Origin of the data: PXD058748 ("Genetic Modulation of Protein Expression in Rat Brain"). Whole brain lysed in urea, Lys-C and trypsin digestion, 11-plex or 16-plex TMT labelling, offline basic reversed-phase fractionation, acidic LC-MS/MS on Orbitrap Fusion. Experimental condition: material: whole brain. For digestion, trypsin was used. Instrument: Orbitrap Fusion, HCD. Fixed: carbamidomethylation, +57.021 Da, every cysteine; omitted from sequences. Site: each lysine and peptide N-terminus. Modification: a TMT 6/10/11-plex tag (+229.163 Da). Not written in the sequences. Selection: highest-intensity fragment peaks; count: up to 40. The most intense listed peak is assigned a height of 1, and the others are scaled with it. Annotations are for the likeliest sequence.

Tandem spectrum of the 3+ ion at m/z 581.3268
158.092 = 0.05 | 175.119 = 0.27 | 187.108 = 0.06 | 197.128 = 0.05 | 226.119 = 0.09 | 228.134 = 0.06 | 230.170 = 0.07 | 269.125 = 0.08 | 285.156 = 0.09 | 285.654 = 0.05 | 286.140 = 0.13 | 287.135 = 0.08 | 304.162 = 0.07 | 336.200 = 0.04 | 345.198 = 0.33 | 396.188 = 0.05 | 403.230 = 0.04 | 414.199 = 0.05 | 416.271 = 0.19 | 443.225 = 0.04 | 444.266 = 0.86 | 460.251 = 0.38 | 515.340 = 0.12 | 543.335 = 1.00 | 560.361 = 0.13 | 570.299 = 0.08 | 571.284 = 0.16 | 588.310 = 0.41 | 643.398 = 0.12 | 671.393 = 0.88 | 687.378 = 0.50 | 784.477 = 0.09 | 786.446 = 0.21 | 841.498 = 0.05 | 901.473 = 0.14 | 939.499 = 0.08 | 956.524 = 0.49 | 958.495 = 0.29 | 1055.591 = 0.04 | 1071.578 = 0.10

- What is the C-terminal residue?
  Arginine (R)

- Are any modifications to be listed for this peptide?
  No modification to report.

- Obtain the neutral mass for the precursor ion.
  Using (m/z − 1.00728) × 3, the mass is 1740.959 Da.

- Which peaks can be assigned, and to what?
  y1 at 175.119, y2 at 304.162, y3 at 403.230, y4 at 460.251, y5 at 588.310, y6 at 687.378, y7 at 786.446, y8 at 901.473, y9 at 958.495, y10 at 1071.578, b1 at 345.198, b2 at 444.266, b3 at 543.335, b4 at 671.393, b5 at 784.477, b6 at 841.498, b7 at 956.524, b8 at 1055.591, y1-NH3 at 158.092, y2-NH3 at 287.135, y4-NH3 at 443.225, y5-H2O at 570.299, y5-NH3 at 571.284, y5-H2O++ at 285.654, b7-NH3 at 939.499, a2 at 416.271, a3 at 515.340, a4 at 643.398, int(VQ) at 228.134, int(VQG) at 285.156, int(LGD) at 286.140, int(QLGD) at 414.199, cleaved tag at 230.170

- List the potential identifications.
  DVVQLGDVVQGVER
Estimated probability: 99%

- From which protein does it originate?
  Sirtuin 3 (Sirt3, A0A8I5XWT5), residues 307 to 320.

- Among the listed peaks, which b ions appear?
  b1, b2, b3, b4, b5, b6, b7 and b8.

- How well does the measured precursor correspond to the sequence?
  Computed m/z 581.3264, giving +0.7 ppm error.